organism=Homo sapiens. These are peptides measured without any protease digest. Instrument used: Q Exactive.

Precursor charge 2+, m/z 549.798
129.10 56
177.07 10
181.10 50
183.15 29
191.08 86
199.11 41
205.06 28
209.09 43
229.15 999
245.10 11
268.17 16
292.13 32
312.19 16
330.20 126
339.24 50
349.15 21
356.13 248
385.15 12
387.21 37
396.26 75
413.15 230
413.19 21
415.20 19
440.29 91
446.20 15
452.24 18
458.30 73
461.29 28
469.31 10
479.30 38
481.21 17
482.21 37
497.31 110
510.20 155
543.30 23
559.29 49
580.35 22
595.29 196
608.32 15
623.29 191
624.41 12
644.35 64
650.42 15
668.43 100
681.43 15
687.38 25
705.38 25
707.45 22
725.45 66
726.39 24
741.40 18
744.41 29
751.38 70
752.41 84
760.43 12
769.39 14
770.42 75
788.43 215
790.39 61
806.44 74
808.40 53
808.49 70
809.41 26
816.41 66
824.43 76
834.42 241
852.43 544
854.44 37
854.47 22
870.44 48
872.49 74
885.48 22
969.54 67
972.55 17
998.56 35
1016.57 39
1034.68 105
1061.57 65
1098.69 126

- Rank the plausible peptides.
    EPM[Oxidation]GPLKTPL	almost certain

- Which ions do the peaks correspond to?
  177.07 -> internal M[Oxidation]G-CO, 199.11 -> a2, 205.06 -> internal M[Oxidation]G, 209.09 -> b2-H2O, 229.15 -> y2, 245.10 -> internal PM[Oxidation], 268.17 -> internal GPL, 312.19 -> y3-H2O, 330.20 -> y3, 339.24 -> internal PLK, 356.13 -> b3-H2O, 396.26 -> internal GPLK, 413.15 -> b4-H2O, 415.20 -> internal M[Oxidation]GPL, 440.29 -> y4-H2O, 458.30 -> y4, 510.20 -> b5-H2O, 623.29 -> b6-H2O, 650.42 -> y6-H2O, 668.43 -> y6, 707.45 -> y7-H2O, 725.45 -> y7, 741.40 -> a7, 751.38 -> b7-H2O, 769.39 -> b7, 806.44 -> b8-CH4SO, 808.49 -> y8-CH4SO, 852.43 -> b8-H2O, 854.47 -> y8-H2O, 870.44 -> b8, 872.49 -> y8, 969.54 -> y9

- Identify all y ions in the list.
  y2, y3, y4, y6, y7, y8 and y9.

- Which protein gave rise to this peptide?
  Semaphorin-7A (SEMA7A, O75326), residues 392 to 401.

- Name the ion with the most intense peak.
  Ion y2 is the peak at m/z 229.15: the last 2 residues (PL), charge 1+.

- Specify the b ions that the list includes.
  b7 and b8.